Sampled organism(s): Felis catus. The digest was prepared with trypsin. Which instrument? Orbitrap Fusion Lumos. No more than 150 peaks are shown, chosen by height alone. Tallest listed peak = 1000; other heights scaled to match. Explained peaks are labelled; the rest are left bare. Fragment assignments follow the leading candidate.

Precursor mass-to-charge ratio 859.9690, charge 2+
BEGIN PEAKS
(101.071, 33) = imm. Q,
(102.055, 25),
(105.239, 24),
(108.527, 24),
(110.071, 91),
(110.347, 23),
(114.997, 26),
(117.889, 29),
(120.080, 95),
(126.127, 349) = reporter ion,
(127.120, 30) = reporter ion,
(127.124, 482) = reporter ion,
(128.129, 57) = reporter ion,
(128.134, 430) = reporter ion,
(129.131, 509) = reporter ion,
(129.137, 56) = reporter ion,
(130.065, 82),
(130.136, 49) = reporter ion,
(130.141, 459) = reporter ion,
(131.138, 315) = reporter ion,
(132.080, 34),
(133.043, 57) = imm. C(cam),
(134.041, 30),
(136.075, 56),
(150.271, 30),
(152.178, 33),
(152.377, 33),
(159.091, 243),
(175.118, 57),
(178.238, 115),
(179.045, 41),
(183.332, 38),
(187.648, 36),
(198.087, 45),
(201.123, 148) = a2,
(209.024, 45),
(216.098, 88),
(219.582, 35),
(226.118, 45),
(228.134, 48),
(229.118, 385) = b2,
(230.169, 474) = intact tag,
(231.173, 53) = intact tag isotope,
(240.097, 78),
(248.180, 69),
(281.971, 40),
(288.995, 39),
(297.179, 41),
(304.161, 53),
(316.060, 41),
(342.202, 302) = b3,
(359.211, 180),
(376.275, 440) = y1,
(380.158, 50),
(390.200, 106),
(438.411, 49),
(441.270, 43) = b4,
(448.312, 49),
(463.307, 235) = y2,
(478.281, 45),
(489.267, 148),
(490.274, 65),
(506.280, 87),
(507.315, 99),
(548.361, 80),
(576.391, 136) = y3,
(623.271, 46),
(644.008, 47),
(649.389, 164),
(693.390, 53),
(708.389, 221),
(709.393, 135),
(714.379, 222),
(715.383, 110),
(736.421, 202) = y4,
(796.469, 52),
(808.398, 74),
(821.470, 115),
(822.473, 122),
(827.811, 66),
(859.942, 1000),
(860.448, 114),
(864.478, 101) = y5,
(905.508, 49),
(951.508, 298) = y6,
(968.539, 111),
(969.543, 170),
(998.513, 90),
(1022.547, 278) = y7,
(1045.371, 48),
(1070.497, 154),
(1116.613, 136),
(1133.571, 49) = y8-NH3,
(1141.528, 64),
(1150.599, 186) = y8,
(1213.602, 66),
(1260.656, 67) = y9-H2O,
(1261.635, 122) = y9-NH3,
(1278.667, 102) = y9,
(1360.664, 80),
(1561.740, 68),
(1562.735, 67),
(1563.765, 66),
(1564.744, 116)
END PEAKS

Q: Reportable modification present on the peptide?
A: Yes, the peptide has carbamidomethylation on C10 and a TMT 6/10/11-plex tag on K13.

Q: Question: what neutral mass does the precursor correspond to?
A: 1717.923 Da, which is the difference m/z − 1.00728 multiplied by 2.

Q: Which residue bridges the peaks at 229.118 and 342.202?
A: Taking the difference yields 113.084, in agreement with leucine or isoleucine (L/I), residue mass 113.084.

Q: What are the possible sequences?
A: {"DLLVQQASQC(+57.02)LSK(+229.16)": "very strong"}

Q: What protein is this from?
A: Uncharacterized protein (HNRNPUL2, A0ABI7YLJ9), residues 510 to 522.

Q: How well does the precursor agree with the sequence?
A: Calculation gives m/z 859.9691, hence an error of -0.1 ppm.